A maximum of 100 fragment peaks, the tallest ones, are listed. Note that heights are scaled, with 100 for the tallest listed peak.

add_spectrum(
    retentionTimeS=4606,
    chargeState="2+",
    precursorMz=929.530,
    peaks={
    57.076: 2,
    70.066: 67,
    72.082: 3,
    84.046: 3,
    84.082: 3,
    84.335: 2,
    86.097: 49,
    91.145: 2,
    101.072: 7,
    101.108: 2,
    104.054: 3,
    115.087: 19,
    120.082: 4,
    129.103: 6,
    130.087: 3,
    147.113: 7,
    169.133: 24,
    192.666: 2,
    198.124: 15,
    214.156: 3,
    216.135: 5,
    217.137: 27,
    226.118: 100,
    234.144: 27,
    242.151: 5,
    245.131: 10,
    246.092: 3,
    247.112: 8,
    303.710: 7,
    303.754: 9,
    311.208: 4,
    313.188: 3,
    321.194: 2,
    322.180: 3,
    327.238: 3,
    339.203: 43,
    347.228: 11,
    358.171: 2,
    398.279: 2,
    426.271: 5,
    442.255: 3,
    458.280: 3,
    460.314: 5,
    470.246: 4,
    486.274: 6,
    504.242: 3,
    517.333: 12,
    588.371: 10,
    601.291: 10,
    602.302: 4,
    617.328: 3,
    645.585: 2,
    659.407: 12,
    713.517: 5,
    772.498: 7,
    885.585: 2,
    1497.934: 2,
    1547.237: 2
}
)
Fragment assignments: {"226.118": "int. PQ", "70.066": "imm. P", "86.097": "imm. L/I", "339.203": "int. PQL", "234.144": "y2", "217.137": "a2", "198.124": "int. PQ-CO", "517.333": "y5", "659.407": "y7", "347.228": "y3", "588.371": "y6", "245.131": "b2", "101.072": "imm. Q", "147.113": "y1", "772.498": "y8", "129.103": "y1-H2O", "486.274": "int. PQLF", "216.135": "y2-H2O", "426.271": "int. QIIA", "242.151": "int. QL", "460.314": "y4", "470.246": "b4", "120.082": "imm. F", "504.242": "int. QLFD", "130.087": "y1-NH3", "104.054": "imm. M", "84.082": "imm. K-NH3", "313.188": "int. IAAG", "214.156": "int. QL-CO", "885.585": "y9", "101.108": "imm. K"}
Best match: IMPQLFDQIIAAGLISK
How sure: almost certain, 99%
Theoretical neutral mass: 1857.0434 Da | Intensity explained: 78% | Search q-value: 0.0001 | From protein: Glutamate--tRNA ligase (gltX, A0ABM9N0E0) | Position in protein: 344-360 | Order not fixed by the main ion series: I1-M2, P3-Q4, L5-Q8

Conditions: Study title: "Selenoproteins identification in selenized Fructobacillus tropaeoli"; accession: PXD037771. The sample was prepared from Fructobacillus tropaeoli. Cell-free extract separated by SEC (Superdex 200) with ICP-MS detection of Se; main peak collected, reduced (DTT), alkylated (iodoacetamide), trypsin digested on filter; nanoLC C18 90 min gradient, Q Exactive HF MS/MS. Sample conditions: strain: CRL 2034; material: cell-free extract; medium: MRSf; time: 24 h growth; extract: size-exclusion chromatography selenium peak fraction, trypsin digest. The protease used was trypsin. How were the spectra acquired? On Q Exactive HF, using HCD.